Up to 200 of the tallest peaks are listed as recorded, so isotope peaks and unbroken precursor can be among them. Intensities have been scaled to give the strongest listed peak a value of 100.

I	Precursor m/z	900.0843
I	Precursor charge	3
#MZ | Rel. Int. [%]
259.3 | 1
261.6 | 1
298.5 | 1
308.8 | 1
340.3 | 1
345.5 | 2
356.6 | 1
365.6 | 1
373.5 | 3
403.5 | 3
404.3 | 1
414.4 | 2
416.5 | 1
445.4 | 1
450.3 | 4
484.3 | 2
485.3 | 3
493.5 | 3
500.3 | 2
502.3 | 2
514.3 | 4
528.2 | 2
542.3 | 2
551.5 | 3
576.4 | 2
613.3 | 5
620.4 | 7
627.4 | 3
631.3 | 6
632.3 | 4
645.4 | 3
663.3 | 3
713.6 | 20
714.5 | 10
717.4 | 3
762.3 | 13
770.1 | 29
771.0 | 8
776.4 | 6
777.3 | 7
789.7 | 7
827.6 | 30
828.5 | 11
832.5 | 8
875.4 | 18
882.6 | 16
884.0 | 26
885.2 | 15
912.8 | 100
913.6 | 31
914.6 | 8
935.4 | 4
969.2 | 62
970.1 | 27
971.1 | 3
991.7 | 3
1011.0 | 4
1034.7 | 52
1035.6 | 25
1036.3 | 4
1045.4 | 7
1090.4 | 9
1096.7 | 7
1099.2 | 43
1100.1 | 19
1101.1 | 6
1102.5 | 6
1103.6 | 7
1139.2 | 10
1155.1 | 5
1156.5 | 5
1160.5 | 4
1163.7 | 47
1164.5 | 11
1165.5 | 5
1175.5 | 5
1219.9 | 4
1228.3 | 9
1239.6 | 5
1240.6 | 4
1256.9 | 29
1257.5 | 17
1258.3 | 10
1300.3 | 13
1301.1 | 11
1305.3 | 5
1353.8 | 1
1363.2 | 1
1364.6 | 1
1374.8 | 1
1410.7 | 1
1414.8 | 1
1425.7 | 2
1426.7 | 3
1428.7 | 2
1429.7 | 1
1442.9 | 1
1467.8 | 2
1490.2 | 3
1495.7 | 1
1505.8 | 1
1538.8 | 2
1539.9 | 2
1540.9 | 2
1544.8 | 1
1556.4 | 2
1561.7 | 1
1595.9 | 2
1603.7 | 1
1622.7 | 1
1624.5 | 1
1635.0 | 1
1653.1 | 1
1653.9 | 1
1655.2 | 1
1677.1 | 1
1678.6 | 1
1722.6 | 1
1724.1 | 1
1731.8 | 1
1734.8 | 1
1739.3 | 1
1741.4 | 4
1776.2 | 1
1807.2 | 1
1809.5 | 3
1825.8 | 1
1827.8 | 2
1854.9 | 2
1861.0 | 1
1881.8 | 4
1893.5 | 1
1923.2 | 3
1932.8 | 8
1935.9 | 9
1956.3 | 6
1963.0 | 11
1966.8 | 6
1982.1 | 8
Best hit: VSGEEEMIGLDIGEHGMEAYTGFVK (0.99)
Mods: none
Calculated monoisotopic mass: 2697.2302 Da
Error: +0.3 ppm
Matched intensity: 53%
Cleavages seen: 14 of 24
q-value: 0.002
Source protein: Putative ammonium transporter sll0108 (sll0108, P54147)
Protein positions: 467-491
Protein's organism: Synechocystis sp.
Precursor neutral mass: 2697.231 Da
Order not shown by the fragments: G9-D11, G13-E14, G16-Y20, G22-K25
Peak assignments: y4 = 450.3, y5 = 551.5, y10 = 1102.5, y11 = 1239.6, y11++ = 620.4, y13 = 1425.7, y13++ = 713.6, y14++ = 770.1, y17++ = 912.8, y18++ = 969.2, y19++ = 1034.7, y20++ = 1099.2, y21++ = 1163.7, y22++ = 1228.3, y23++ = 1256.9, y24++ = 1300.3, b6 = 631.3, b7 = 762.3, b8 = 875.4, b11 = 1160.5, b6-H2O = 613.3, b19-H2O = 1966.8, y15++ or b16++ = 827.6, y16++ or b17-H2O++ = 884.0, y20-H2O++ or y20-NH3++ = 1090.4, y11 iso1 = 1240.6

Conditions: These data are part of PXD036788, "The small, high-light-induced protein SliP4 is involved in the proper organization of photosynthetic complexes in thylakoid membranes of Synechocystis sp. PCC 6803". The specimen is from Synechocystis sp. PCC 6803. Digestion was done with trypsin. Spectrometer: LTQ Orbitrap Velos. MS2 resolution: low (0.5 m/z tolerance).